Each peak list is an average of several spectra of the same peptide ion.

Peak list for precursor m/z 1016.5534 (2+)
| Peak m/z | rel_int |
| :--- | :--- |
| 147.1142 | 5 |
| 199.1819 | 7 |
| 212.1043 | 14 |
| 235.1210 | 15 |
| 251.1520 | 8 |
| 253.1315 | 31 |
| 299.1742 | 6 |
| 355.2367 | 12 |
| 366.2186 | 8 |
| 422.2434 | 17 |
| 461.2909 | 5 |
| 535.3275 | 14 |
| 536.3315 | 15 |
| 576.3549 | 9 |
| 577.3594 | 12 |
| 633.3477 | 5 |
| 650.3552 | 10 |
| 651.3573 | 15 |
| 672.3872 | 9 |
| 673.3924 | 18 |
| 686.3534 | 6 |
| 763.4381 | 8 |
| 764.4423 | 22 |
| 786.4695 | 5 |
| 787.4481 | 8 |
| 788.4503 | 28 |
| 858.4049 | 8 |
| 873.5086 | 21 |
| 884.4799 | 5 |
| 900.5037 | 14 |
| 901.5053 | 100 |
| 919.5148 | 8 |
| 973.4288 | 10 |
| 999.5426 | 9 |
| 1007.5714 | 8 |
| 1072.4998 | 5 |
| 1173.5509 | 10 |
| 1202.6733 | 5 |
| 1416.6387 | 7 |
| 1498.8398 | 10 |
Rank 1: MN(+0.98)KTQLIDVIAEKAELSK (0.60)
Peaks accounted for: 147.1142 y1, 535.3275 y10-18^2, 787.4481 y7-17, 884.4799 y16-18^2, 1007.5714 parent-18^2, 1202.6733 y11

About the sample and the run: The sample comes from Escherichia coli. Fragmentation: HCD.